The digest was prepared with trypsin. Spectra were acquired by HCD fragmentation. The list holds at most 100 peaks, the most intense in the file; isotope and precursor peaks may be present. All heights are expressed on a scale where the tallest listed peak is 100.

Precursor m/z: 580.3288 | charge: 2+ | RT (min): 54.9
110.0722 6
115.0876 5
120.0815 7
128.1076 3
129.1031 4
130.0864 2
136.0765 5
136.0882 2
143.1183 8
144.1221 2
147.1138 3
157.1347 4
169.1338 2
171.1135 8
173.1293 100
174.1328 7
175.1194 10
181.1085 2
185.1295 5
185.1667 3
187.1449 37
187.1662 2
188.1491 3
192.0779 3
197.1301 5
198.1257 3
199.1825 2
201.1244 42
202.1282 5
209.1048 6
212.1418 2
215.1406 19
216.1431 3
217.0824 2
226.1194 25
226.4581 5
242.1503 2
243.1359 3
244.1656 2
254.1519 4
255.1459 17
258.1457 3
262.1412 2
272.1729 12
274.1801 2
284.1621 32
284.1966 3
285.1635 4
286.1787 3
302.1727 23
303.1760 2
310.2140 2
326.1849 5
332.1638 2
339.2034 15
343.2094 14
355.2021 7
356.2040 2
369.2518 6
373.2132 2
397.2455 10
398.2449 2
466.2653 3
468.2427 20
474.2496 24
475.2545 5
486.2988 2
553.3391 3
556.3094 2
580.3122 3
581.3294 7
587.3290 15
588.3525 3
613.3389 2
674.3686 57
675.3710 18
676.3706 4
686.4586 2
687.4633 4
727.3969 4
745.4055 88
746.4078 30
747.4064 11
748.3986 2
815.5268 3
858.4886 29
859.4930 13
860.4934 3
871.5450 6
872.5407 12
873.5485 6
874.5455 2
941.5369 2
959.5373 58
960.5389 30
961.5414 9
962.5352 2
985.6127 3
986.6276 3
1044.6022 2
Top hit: SITLASLMAPR (prob. 0.99)
Modifications: none; Molecular formula: C50H90N14O15S; Monoisotopic mass: 1158.6431 Da; Intensity explained: 73%; Backbone bonds with an ion: 8 of 10; Measured neutral mass: 1158.643 Da; Residues the ladder does not order: S1-I2, S6-L7
Interpreted peaks:
* 157.1347 = internal-LA-CO
* 173.1293 = a2
* 174.1328 = a2 13C
* 175.1194 = y1
* 185.1295 = internal-LA
* 187.1449 = internal-IT-CO
* 188.1491 = internal-IT-CO 13C
* 197.1301 = internal-IT-H2O
* 201.1244 = b2
* 202.1282 = b2 13C
* 215.1406 = internal-IT
* 216.1431 = internal-IT 13C
* 255.1459 = y2-NH3
* 272.1729 = y2
* 274.1801 = a3
* 284.1621 = b3-H2O
* 285.1635 = b3-H2O 13C
* 286.1787 = internal-TLA
* 302.1727 = b3
* 303.1760 = b3 13C
* 326.1849 = y3-NH3
* 332.1638 = internal-SLM
* 343.2094 = y3
* 397.2455 = b4-H2O
* 398.2449 = b4-H2O 13C
* 474.2496 = y4
* 475.2545 = y4 13C
* 486.2988 = b5
* 674.3686 = y6
* 675.3710 = y6 13C
* 676.3706 = y6 13C2
* 727.3969 = y7-H2O
* 745.4055 = y7
* 746.4078 = y7 13C
* 747.4064 = y7 13C2
* 858.4886 = y8
* 859.4930 = y8 13C
* 860.4934 = y8 13C2
* 959.5373 = y9
* 960.5389 = y9 13C
* 961.5414 = y9 13C2